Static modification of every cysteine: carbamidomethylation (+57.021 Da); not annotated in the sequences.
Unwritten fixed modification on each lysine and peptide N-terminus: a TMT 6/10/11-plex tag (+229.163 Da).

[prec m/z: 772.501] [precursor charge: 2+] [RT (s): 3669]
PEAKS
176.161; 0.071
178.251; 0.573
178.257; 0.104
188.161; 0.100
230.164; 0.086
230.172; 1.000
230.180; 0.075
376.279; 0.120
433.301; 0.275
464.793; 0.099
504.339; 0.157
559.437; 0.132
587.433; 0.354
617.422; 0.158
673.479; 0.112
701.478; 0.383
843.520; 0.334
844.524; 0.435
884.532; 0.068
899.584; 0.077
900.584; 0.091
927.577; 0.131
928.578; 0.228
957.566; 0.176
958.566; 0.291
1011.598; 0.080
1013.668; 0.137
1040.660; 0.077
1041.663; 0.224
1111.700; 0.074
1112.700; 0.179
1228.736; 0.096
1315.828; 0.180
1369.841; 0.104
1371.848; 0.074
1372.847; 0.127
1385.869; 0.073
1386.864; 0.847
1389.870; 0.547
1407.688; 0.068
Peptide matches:
- KNPELAGK (prob. 0.99)
Modifications: only the fixed ones
Monoisotopic mass: 1542.9702 Da
Intensity explained: 42%
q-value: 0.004
Source protein: DUF169 domain-containing protein (Dhaf_2252, B8FSS2)
Position in protein: 97-104
Observed mass: 1542.987 Da
Order taken from the database: P3-E4
Assigned peaks: 230.172 whole tag, 376.279 y1, 433.301 y2, 504.339 y3, 559.437 a1, 587.433 b1, 617.422 y4, 673.479 a2, 701.478 b2, 843.520 y6, 899.584 a4, 927.577 b4, 957.566 y7, 1040.660 b5, 1111.700 b6

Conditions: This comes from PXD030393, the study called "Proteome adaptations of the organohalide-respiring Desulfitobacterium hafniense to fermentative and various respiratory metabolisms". The sample was obtained from Desulfitobacterium hafniense DCB-2. Sample details: strain: DCB-2; material: cells; extract: OFF-Gel peptide fraction; fraction: 11. The digesting enzyme was trypsin. The spectra come from Orbitrap Fusion Lumos, and fragmentation was by HCD.